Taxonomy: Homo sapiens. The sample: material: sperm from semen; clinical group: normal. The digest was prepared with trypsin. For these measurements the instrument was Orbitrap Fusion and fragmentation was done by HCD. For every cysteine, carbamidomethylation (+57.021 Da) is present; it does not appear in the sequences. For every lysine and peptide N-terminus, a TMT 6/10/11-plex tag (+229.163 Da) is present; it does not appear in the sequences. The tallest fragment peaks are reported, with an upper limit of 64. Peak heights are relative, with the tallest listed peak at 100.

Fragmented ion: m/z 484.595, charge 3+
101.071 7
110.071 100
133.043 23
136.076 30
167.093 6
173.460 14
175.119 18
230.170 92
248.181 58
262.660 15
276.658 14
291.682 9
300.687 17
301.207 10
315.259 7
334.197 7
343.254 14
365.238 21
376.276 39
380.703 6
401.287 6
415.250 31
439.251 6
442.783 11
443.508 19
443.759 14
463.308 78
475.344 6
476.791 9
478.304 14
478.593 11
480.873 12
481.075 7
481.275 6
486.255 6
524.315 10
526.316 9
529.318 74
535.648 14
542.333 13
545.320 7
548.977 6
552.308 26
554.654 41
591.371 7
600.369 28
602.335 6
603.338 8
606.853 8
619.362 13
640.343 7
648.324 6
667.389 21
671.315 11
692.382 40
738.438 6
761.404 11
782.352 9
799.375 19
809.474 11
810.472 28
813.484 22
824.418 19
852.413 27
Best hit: ALDYCHSK (0.99)
Modifications: only the fixed ones | Elemental formula: C58[13C]8H104N14[15N]2O18S | Calculated mass: 1450.7644 Da | Share of listed intensity explained: 48% | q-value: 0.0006 | Neutral mass: 1450.763 Da
Peak annotations: 110.071 imm H, 133.043 imm C(cam), 136.076 imm Y, 230.170 intact tag, 291.682 y3-H2O^2+, 300.687 y3^2+, 301.207 b1, 376.276 y1, 380.703 y4^2+, 463.308 y2, 478.593 precursor-H2O^3+, 529.318 b3, 600.369 y3, 692.382 b4, 824.418 a5, 852.413 b5